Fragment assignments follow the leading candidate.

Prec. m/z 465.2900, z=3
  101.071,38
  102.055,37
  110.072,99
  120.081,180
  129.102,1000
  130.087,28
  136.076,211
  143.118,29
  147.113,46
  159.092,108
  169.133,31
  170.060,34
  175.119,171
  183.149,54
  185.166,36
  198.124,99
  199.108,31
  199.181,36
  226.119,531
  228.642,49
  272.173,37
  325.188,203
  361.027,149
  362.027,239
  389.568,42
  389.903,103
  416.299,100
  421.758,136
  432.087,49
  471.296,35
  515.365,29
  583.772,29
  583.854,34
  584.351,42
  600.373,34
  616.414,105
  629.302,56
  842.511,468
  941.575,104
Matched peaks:
175.119,y(1) +R
416.299,y(3) +LK
515.365,y(4) +V
616.414,y(5) +T
842.511,y(7) +PE
421.758,y(7)(2+)
941.575,y(8) +V
471.296,y(8)(2+)
583.854,y(10)(2+) +PQ
389.568,y(10)(3+)
325.188,VPQ internal
101.071,immonium Q
102.055,immonium E
584.351,y(10)(2+) iso1
Plausible peptides: {"KVPQVPETVLKR": "99%"}
Backbone bonds with an ion: 7 of 11
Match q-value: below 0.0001
Neutral mass: 1392.848 Da
Order taken from the database: K1-V2, P3-Q4, P6-E7, L10-K11

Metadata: Derived from Caenorhabditis elegans. Proteins were proteolysed with trypsin. Spectra were acquired by HCD fragmentation; the instrument was Q Exactive HF.